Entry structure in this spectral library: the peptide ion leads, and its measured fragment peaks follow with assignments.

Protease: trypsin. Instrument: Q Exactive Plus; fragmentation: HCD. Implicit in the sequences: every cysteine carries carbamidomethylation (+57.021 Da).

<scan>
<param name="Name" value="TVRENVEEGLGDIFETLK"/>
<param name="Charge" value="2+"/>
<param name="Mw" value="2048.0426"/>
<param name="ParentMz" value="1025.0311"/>
<mz_array>147.112 173.127 187.143 201.122 260.195 277.116 357.219 360.153 361.242 378.163 472.273 490.285 637.352 650.307 699.374 706.853 750.436 828.414 922.481 957.457 1003.008 1003.510 1014.480 1016.016 1016.515 1092.585 1099.564 1127.561 1184.583 1221.629 1299.609 1350.668 1412.693 1531.769 1559.761 1660.804 1688.804 1771.831 1789.850 1902.932</mz_array>
<intensity_array>0.396 0.092 0.073 0.095 0.277 0.124 0.075 0.148 0.377 0.092 0.075 0.168 0.248 0.270 0.142 0.073 0.242 0.301 0.115 0.314 0.127 0.185 0.175 0.224 0.324 0.135 0.093 0.260 0.099 0.091 1.000 0.073 0.378 0.074 0.177 0.086 0.263 0.086 0.117 0.096</intensity_array>
<assignment>"y1" "a2" "" "b2" "y2" "int FE" "b3" "int FET-H2O" "y3" "int FET" "y4-H2O" "y4" "y5" "b12++" "b6" "b13++" "y6" "b7" "y8" "b8" "" "" "b9" "p-H2O++" "p-NH3++" "y10" "a10" "b10" "b11" "y11" "b12" "y12" "b13" "a14" "b14" "a15" "b15" "b16-H2O" "b16" "b17"</assignment>
</scan>
Est. probability: 99%

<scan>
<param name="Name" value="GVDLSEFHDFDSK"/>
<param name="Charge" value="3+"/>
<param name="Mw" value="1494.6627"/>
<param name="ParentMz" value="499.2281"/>
<mz_array>110.071 115.086 120.080 129.102 130.086 136.075 141.101 143.117 147.112 157.096 157.133 169.096 171.112 173.127 175.118 185.164 187.107 187.143 201.122 213.158 215.138 217.080 229.117 234.143 244.091 270.181 364.694 456.276 461.950 480.282 486.288 494.291 494.619 611.262 641.870 643.416 728.378 748.318 895.381 1111.463</mz_array>
<intensity_array>0.188 0.043 0.300 1.000 0.169 0.199 0.050 0.142 0.203 0.161 0.075 0.060 0.111 0.174 0.150 0.093 0.051 0.046 0.368 0.052 0.177 0.043 0.100 0.185 0.051 0.050 0.060 0.061 0.074 0.170 0.046 0.126 0.254 0.046 0.056 0.077 0.102 0.058 0.043 0.050</intensity_array>
<assignment>"imm H" "" "imm F" "a2" "y1-NH3" "" "" "" "y1" "b2" "" "" "" "int LS-CO" "" "" "" "" "int LS" "" "" "int SE" "int DL" "y2" "" "" "" "" "" "" "" "" "" "y5" "" "" "" "y6" "y7" "y9"</assignment>
</scan>
Est. probability: 99%

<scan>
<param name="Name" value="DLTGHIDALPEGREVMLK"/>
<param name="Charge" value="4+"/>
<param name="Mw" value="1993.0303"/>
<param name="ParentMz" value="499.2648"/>
<mz_array>141.102 143.117 147.112 156.101 157.133 183.112 187.143 195.087 199.180 201.123 215.138 223.154 227.174 228.133 229.117 251.149 260.196 296.134 300.154 409.218 416.737 524.242 529.784 536.622 589.311 595.279 656.346 668.333 679.358 688.346 708.364 735.899 771.469 799.372 823.391 884.449 912.456 1058.562 1098.520 1211.601</mz_array>
<intensity_array>0.110 0.070 0.263 0.052 0.049 0.095 0.071 0.090 0.114 1.000 0.048 0.064 0.049 0.056 0.137 0.059 0.104 0.251 0.110 0.048 0.094 0.056 0.343 0.129 0.132 0.081 0.056 0.053 0.146 0.063 0.075 0.115 0.108 0.122 0.057 0.048 0.102 0.216 0.052 0.055</intensity_array>
<assignment>"" "" "y1" "" "" "" "int LT-CO" "int GH" "" "a2" "int LT" "int HI-CO" "" "" "b2" "int HI" "y2" "int TGH" "int IDA" "int LTGH" "y7++" "b5" "y9++" "y14+++" "y16+++" "" "" "int PEGREV" "y12++" "b13++" "" "y13++" "" "" "b8" "" "" "y9" "" ""</assignment>
</scan>
Est. probability: 99%